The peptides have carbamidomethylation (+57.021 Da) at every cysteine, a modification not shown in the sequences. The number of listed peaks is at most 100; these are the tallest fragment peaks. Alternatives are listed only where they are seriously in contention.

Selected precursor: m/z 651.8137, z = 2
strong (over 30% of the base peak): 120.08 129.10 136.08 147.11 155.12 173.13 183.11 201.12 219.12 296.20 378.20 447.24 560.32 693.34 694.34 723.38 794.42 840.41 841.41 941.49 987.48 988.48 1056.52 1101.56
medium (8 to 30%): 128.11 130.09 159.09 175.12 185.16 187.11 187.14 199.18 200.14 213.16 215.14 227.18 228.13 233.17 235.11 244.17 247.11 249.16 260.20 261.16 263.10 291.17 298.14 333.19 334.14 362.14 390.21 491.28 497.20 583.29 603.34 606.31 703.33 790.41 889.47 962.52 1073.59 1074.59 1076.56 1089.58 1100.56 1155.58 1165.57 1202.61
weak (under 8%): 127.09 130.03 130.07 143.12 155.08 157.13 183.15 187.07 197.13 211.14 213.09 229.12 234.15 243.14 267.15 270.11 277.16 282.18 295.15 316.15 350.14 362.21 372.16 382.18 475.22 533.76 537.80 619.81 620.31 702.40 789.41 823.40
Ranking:
* M(+15.99)VDFAYIGGWK - very strong
Molecular formula: C62H87N13O16S | Backbone bonds with an ion: 10 of 10 | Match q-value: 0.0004 | Precursor neutral mass: 1301.613 Da
Assigned peaks: {"y1+ +K": 147.11, "y2+ +W": 333.19, "y3+ +G": 390.21, "y4+ +G": 447.24, "y5+ +I": 560.32, "y6+ +Y": 723.38, "y7+ +A": 794.42, "y8+ +F": 941.49, "y9+ +D": 1056.52, "y10+ +V": 1155.58, "b2+ +M(+15.99)V": 247.11, "b3+ +D": 362.14, "y1-H2O+": 129.10, "y1-NH3+": 130.09, "b2-CH4SO+": 183.11, "b3-CH4SO+": 298.14, "a2+": 219.12, "a3+": 334.14, "p-CH4SO++": 619.81, "internal IGG": 228.13, "internal FAY": 382.18, "internal DFAY": 497.20, "immonium F": 120.08, "immonium Y": 136.08, "immonium W": 159.09, "p-CH4SO++ 13C": 620.31}

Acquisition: The proteins were cleaved with trypsin. Acquisition was done on Orbitrap Fusion Lumos.